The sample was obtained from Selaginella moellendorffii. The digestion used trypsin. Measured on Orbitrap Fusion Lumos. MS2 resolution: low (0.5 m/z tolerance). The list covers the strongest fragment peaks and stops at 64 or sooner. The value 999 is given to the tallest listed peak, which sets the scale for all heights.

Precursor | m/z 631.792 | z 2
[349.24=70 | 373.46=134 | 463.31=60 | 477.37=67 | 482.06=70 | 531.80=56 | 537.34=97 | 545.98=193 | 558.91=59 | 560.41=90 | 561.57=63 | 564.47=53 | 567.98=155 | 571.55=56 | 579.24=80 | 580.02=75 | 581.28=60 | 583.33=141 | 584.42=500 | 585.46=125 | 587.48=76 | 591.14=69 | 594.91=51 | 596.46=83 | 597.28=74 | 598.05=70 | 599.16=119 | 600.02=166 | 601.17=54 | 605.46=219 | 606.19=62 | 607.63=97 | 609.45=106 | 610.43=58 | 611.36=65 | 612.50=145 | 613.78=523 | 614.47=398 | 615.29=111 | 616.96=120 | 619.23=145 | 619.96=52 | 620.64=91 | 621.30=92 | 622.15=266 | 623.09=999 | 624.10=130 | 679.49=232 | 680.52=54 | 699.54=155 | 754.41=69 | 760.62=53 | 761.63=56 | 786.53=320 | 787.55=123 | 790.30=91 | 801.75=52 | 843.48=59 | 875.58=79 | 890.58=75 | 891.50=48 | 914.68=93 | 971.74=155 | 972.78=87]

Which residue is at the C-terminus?
Residue: arginine (R).

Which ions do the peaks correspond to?
373.46 y3+; 584.42 y5+; 699.54 y6+; 786.53 y7+; 914.68 y8+; 971.74 y9+; 567.98 y10++; 596.46 y11++; 349.24 b4+; 477.37 b5+; 564.47 b6+; 679.49 b7+; 890.58 b9+; 623.09 precursor-H2O++; 585.46 y5+ isotope; 680.52 b7+ isotope; 787.55 y7+ isotope; 891.50 b9+ isotope; 972.78 y9+ isotope

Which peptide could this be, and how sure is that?
AGYGQSDPNPTR
Reliability: 99%

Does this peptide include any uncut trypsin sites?
No site was missed.

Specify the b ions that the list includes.
b4, b5, b6, b7 and b9.

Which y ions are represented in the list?
y3, y5, y6, y7, y8, y9, y10 and y11.